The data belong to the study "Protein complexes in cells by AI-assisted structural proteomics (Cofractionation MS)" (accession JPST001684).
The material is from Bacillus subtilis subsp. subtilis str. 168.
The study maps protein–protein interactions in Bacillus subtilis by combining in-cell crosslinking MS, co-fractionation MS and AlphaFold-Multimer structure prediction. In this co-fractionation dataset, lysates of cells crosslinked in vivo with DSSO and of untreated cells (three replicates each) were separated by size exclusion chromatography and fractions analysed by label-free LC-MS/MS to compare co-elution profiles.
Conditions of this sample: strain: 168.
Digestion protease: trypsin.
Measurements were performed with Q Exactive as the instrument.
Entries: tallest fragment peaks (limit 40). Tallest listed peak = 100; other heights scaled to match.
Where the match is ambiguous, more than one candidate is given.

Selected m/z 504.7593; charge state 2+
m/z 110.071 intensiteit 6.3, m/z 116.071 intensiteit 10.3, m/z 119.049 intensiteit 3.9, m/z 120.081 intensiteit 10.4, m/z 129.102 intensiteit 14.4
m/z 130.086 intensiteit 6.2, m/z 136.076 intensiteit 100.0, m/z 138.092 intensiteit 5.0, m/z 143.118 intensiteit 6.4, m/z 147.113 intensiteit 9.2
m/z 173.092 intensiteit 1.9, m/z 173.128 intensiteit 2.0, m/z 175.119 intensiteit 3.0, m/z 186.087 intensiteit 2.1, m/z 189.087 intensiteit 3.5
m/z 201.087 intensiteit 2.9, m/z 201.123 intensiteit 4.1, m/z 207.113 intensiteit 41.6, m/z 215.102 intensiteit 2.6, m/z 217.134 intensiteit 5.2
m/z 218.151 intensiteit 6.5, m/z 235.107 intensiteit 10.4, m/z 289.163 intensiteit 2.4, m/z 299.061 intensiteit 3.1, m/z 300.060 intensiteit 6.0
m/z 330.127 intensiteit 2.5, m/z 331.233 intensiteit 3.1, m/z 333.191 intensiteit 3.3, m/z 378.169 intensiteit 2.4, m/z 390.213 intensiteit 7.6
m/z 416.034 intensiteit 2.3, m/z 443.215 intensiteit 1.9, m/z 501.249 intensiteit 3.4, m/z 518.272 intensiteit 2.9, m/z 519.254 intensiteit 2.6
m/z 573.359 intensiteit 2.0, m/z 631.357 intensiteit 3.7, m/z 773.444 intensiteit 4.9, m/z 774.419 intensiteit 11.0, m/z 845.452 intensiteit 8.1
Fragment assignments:
147.113	y1
333.191	y2
390.213	y3
518.272	y4
631.357	y5
774.419	y6
845.452	y7
235.107	b2
378.169	b3
129.102	y1-H2O
130.086	y1-NH3
501.249	y4-NH3
207.113	a2
186.087	int QG
215.102	int AE(me)
136.076	immonium Y
Possible sequences:
1. YAE(me)LQGWK	90%
Modified residues: methylation on E3 | Molecular formula: C48H69N11O13 | Calculated mass: 1007.5076 Da | Protein: Peptide chain release factor 1 (prfA, P45872) | Protein positions: 137-144 | Taxon: Bacillus subtilis | Observed mass: 1007.504 Da | Residues the ladder does not order: none